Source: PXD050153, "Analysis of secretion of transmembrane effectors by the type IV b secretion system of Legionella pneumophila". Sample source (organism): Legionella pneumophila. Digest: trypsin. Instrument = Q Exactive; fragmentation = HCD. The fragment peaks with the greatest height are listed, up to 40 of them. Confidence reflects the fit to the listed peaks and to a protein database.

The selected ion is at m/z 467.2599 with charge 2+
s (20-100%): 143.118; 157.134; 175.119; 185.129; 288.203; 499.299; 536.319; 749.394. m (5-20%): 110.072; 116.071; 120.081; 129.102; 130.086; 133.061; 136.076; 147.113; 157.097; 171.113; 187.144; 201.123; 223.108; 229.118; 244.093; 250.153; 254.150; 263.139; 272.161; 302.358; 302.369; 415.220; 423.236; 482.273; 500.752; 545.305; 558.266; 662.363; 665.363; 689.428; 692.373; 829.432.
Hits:
1. ALSYPNLR [0.99]
Calculated monoisotopic mass: 932.5080 Da | Mass error: -2.9 ppm | Backbone bonds with an ion: 5 of 7 | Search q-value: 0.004 | Cleavage: one end was not made by the enzyme | Residues whose order the peaks leave open: A1-L2, P5-N6
Peak labels: y1+ (175.12), y2+ (288.20), y4+ (499.30), y4++ (250.15), y5+ (662.36), y6+ (749.39), b2+ (185.13), b3+ (272.16), y4-NH3+ (482.27), b3-H2O+ (254.15), a2+ (157.13), int LS (201.12), Imm-Y (136.08)